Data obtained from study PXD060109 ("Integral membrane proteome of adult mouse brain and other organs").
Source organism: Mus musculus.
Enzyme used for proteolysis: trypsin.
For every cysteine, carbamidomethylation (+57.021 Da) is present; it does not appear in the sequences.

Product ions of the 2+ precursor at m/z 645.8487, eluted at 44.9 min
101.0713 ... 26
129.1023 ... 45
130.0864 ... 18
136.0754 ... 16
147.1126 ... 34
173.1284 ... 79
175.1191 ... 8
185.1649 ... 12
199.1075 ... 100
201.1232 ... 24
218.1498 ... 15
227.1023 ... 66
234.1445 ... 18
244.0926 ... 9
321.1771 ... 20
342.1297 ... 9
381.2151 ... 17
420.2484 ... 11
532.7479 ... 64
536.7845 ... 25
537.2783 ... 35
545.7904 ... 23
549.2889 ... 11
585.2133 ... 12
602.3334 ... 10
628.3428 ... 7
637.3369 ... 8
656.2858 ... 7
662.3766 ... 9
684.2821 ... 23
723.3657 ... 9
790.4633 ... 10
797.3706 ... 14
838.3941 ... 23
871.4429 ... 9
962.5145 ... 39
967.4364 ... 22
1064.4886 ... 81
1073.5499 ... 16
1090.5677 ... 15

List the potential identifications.
SLQGDKLEVSSK [0.99]

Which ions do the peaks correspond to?
147.1126 y1 | 234.1445 y2 | 321.1771 y3 | 420.2484 y4 | 549.2889 y5 | 662.3766 y6 | 790.4633 y7 | 962.5145 y9 | 1090.5677 y10 | 545.7904 y10^2 | 602.3334 y11^2 | 201.1232 b2 | 871.4429 b8 | 129.1023 y1-H2O | 130.0864 y1-NH3 | 1073.5499 y10-NH3 | 536.7845 y10-H2O^2 | 537.2783 y10-NH3^2 | 173.1284 a2 | 637.3369 parent-NH3^2 | 101.0713 imm Q

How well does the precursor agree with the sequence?
Theoretical m/z = 645.8486, thus error = +0.1 ppm.